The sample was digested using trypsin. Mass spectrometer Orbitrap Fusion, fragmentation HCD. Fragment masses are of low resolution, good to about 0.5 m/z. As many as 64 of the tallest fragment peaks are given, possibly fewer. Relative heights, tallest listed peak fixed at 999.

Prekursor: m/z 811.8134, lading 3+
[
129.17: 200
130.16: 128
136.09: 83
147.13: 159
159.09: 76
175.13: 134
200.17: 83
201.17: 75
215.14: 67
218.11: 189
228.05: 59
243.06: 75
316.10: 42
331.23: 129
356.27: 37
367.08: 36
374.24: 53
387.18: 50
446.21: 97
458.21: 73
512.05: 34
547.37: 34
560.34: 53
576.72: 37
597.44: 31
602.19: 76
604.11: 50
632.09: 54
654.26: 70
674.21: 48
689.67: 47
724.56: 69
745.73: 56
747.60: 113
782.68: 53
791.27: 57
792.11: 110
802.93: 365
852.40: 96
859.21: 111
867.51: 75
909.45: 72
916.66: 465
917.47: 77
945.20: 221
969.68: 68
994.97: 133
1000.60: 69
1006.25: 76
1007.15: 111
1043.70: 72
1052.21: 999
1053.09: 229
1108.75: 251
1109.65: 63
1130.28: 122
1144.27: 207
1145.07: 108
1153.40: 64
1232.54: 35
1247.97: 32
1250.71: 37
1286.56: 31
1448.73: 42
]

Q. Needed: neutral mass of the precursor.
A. By the relation M = (m/z − 1.00728) × 3, M is 2432.418 Da.

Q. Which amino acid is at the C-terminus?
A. Lysine, written K.

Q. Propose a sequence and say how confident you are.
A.
  LLNRLIEPTRGQVLIDGVDIAK | 0.99

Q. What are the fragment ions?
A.
y1	147.13
y2-H2O	200.17
y2	218.11
y3	331.23
y4	446.21
y6	602.19
b14 2+	802.93
b7	852.40
b15 2+	859.21
b16 2+	916.66
b17 2+	945.20
b18 2+	994.97
b19 2+	1052.21
b20 2+	1108.75
b21 2+	1144.27

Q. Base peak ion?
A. The peak at m/z 1052.21 is b19 2+: the first 19 residues (LLNRLIEPTRGQVLIDGVD), charge 2+.

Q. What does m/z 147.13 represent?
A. Identity of m/z 147.13: y1 - the last residue (K), charge 1+.